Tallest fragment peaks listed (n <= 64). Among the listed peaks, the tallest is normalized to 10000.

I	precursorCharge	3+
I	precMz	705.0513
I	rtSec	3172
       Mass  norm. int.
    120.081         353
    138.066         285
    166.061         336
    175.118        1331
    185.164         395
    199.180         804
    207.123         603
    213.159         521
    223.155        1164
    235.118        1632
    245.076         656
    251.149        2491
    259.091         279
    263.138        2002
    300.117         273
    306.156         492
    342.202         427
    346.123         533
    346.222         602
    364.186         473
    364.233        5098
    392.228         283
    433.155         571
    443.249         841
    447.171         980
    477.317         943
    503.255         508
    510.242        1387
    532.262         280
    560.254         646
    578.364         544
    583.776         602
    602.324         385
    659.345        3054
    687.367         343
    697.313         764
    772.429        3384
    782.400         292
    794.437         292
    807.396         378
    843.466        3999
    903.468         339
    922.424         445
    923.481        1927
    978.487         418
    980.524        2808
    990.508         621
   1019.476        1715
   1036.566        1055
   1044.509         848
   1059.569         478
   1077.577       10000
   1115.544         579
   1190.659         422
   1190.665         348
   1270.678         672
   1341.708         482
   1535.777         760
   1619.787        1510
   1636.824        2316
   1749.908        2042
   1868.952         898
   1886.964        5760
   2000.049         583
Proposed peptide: ILHLTSEEIPHAIGVNVDR (confidence 99%)
PTMs: none
Chemical formula: C93H153N27O29
Calculated mass: 2112.1328 Da
Error: -0.3 ppm
Explained intensity: 78%
Bonds covered: 15 of 18
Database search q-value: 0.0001
Protein match: GTPase Era (era, P64084)
Precursor neutral mass: 2112.132 Da
Fragment assignments: y(1) at 175.118, a(2) at 199.180, internal-PH-CO at 207.123, internal-LH-CO at 223.155, internal-PH at 235.118, internal-LH at 251.149, internal-EE at 259.091, internal-PHA at 306.156, internal-SEE at 346.123, b(3)-H2O at 346.222, b(3) at 364.233, internal-TSEE at 447.171, b(4) at 477.317, y(4) at 503.255, b(5) at 578.364, y(5) at 602.324, y(6) at 659.345, y(7) at 772.429, b(7) at 794.437, y(8) at 843.466, b(8) at 923.481, y(9) at 980.524, b(9) at 1036.566, y(10)-H2O at 1059.569, y(10) at 1077.577, y(11) at 1190.665, b(11) at 1270.678, b(12) at 1341.708, y(14) at 1535.777, y(15)-NH3 at 1619.787, y(15) at 1636.824, y(16) at 1749.908, y(17)-H2O at 1868.952, y(17) at 1886.964, y(18) at 2000.049

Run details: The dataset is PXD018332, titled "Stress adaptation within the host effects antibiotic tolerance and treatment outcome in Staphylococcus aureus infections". Sample origin: Staphylococcus aureus. Proteolysis: trypsin. MS/MS acquired on Q Exactive.